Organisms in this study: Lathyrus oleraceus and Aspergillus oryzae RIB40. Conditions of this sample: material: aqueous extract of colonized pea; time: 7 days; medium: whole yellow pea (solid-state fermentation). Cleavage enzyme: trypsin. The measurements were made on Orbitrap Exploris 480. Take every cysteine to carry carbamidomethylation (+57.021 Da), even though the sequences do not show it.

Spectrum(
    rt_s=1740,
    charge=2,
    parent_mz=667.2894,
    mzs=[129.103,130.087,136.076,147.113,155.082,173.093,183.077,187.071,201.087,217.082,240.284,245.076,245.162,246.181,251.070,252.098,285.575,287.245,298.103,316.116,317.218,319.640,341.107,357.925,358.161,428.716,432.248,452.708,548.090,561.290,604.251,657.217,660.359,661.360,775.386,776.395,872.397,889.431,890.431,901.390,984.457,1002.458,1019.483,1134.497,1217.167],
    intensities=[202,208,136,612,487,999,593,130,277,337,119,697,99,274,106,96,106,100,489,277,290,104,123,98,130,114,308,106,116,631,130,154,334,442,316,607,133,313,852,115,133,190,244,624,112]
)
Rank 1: EADENDVEDAVK - 0.99
Mods: none
Chemical formula: C53H84N14O26
Monoisotopic mass: 1332.5681 Da
Precursor error: -2.9 ppm
Explained intensity: 57%
Taxon: Aspergillus oryzae
Stretches of unproven order: E1-A2
Assigned peaks:
129.10  y1-H2O
130.09  y1-NH3
147.11  y1
173.09  a2
183.08  b2-H2O
187.07  int. AD
201.09  b2
217.08  int. DE-CO
245.08  int. DE
246.18  y2
298.10  b3-H2O
316.12  b3
317.22  y3
432.25  y4
561.29  y5
660.36  y6
775.39  y7
872.40  y8-NH3
889.43  y8